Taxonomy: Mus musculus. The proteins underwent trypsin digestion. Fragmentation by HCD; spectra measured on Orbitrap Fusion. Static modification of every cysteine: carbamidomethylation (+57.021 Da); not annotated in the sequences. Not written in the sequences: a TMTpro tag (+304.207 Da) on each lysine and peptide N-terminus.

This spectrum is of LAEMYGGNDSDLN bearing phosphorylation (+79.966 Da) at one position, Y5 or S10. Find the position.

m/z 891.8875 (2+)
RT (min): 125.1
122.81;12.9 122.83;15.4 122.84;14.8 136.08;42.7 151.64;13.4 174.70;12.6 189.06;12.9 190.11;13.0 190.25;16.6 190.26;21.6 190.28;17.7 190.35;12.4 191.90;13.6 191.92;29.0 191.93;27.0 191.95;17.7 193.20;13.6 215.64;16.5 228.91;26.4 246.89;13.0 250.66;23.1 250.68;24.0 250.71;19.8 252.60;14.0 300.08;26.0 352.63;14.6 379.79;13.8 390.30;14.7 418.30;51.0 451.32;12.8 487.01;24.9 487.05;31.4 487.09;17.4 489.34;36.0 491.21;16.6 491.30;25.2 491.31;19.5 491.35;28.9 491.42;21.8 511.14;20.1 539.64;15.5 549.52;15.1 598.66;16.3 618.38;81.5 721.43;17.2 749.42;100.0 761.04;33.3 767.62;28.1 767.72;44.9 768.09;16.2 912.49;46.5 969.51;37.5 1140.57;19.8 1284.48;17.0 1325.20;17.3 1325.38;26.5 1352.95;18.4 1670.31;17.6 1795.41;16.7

The residue carrying it is S10: LAEMYGGNDS(ph)DLN. The ion evidence from b5 at 912.49, b6 at 969.51 and b8 at 1140.57 matches a modified S10 and not a modification on Y5.

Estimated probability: 0.99
Identified fragments:
136.08 imm Y
390.30 a1
418.30 b1
489.34 b2
511.14 y4-17
618.38 b3
721.43 a4
749.42 b4
912.49 b5
969.51 b6
1140.57 b8